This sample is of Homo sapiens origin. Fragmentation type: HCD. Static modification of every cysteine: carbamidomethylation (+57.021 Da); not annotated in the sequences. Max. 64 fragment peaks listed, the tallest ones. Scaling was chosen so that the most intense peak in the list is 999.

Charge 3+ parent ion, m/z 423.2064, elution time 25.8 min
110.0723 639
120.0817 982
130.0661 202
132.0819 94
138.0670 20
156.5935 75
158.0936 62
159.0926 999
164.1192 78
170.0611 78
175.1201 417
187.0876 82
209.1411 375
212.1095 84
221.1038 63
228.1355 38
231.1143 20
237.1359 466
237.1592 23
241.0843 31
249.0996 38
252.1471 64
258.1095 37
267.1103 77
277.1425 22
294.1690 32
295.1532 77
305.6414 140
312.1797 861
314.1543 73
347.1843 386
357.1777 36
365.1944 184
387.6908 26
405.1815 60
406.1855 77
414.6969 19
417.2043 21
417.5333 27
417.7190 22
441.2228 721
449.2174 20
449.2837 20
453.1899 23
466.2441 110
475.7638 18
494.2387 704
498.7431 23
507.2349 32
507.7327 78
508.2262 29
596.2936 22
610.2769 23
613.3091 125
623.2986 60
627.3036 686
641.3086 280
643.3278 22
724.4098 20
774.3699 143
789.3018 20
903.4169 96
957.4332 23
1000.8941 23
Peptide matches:
1) HVQEFWEHR	99%
Mass error: +6.3 ppm
Labelled peaks: 110.0723 -> imm H | 120.0817 -> imm F | 156.5935 -> y2++ | 158.0936 -> y1-NH3+ | 159.0926 -> imm W | 175.1201 -> y1+ | 209.1411 -> a2+ | 212.1095 -> y3-H2O++ | 228.1355 -> int(VQ) | 237.1359 -> b2+ | 249.0996 -> int(EH-H2O) | 258.1095 -> int(QE) | 267.1103 -> int(EH) | 294.1690 -> y2-H2O+ | 295.1532 -> y2-NH3+ | 305.6414 -> y4-NH3++ | 312.1797 -> y2+ | 314.1543 -> y4++ | 347.1843 -> b3-H2O+ | 357.1777 -> int(VQE) | 365.1944 -> b3+ | 387.6908 -> y5++ | 405.1815 -> int(QEF) | 417.2043 -> precursor-H2O+++ | 417.5333 -> precursor-NH3+++ | 441.2228 -> y3+ | 453.1899 -> int(WEH) | 466.2441 -> a4+ | 494.2387 -> b4+ | 507.2349 -> y7-H2O++ | 507.7327 -> y7-NH3++ | 610.2769 -> y4-NH3+ | 613.3091 -> a5+ | 623.2986 -> b5-H2O+ | 627.3036 -> y4+ | 641.3086 -> b5+ | 774.3699 -> y5+ | 903.4169 -> y6+